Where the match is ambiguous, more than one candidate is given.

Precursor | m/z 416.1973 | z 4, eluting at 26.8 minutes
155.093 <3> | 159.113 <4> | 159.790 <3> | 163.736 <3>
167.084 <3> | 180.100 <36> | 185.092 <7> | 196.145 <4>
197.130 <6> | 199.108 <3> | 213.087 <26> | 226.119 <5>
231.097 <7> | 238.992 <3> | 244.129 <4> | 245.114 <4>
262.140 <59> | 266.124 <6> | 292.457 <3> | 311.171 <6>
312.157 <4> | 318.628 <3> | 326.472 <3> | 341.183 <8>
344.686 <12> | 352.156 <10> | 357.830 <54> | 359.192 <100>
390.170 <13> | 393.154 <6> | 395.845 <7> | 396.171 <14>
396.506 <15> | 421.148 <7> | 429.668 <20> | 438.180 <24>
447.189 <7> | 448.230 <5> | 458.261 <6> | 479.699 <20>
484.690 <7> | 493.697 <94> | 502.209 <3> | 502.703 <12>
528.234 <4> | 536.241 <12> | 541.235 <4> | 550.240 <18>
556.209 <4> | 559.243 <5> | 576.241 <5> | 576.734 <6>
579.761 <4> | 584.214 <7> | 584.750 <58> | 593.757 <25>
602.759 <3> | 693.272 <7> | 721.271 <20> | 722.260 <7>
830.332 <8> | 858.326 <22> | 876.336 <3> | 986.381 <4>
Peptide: EGDHYHHQISVPDK
Estimated probability: 90%
Competing matches: none close
Modifications: none
Chemical formula: C72H104N22O24
Calculated monoisotopic mass: 1660.7594 Da
Mass error: +0.4 ppm
Matched intensity: 58%
Organism: Ramazzottius varieornatus
Stretches of unproven order: E1-H7, D13-K14
What each peak is:
155.093 <3> (unknown) | 159.113 <4> (unknown) | 159.790 <3> (unknown) | 163.736 <3> (unknown)
167.084 <3> (unknown) | 180.100 <36> (y3(2+)) | 185.092 <7> (internal-PD-28) | 196.145 <4> (unknown)
197.130 <6> (internal-VP) | 199.108 <3> (unknown) | 213.087 <26> (internal-PD) | 226.119 <5> (unknown)
231.097 <7> (unknown) | 238.992 <3> (unknown) | 244.129 <4> (y2-18) | 245.114 <4> (y2-17)
262.140 <59> (y2) | 266.124 <6> (internal-HQ) | 292.457 <3> (unknown) | 311.171 <6> (unknown)
312.157 <4> (internal-VPD) | 318.628 <3> (unknown) | 326.472 <3> (unknown) | 341.183 <8> (y3-18)
344.686 <12> (unknown) | 352.156 <10> (unknown) | 357.830 <54> (unknown) | 359.192 <100> (y3)
390.170 <13> (unknown) | 393.154 <6> (unknown) | 395.845 <7> (unknown) | 396.171 <14> (unknown)
396.506 <15> (unknown) | 421.148 <7> (b4-18) | 429.668 <20> (b7-18(2+)) | 438.180 <24> (unknown)
447.189 <7> (unknown) | 448.230 <5> (unknown) | 458.261 <6> (y4) | 479.699 <20> (unknown)
484.690 <7> (unknown) | 493.697 <94> (b8-18(2+)) | 502.209 <3> (unknown) | 502.703 <12> (b8(2+))
528.234 <4> (unknown) | 536.241 <12> (unknown) | 541.235 <4> (unknown) | 550.240 <18> (b9-18(2+))
556.209 <4> (unknown) | 559.243 <5> (b9(2+)) | 576.241 <5> (unknown) | 576.734 <6> (unknown)
579.761 <4> (unknown) | 584.214 <7> (b5-18) | 584.750 <58> (unknown) | 593.757 <25> (b10-18(2+))
602.759 <3> (b10(2+)) | 693.272 <7> (unknown) | 721.271 <20> (b6-18) | 722.260 <7> (unknown)
830.332 <8> (unknown) | 858.326 <22> (b7-18) | 876.336 <3> (b7) | 986.381 <4> (b8-18)

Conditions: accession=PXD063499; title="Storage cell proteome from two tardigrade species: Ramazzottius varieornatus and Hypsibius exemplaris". Organisms in this study: Ramazzottius varieornatus and Hypsibius exemplaris. Experimental condition: material: storage cells; treatment: starved 48 h. Digested with trypsin. Instrument: Orbitrap Exploris 480, HCD.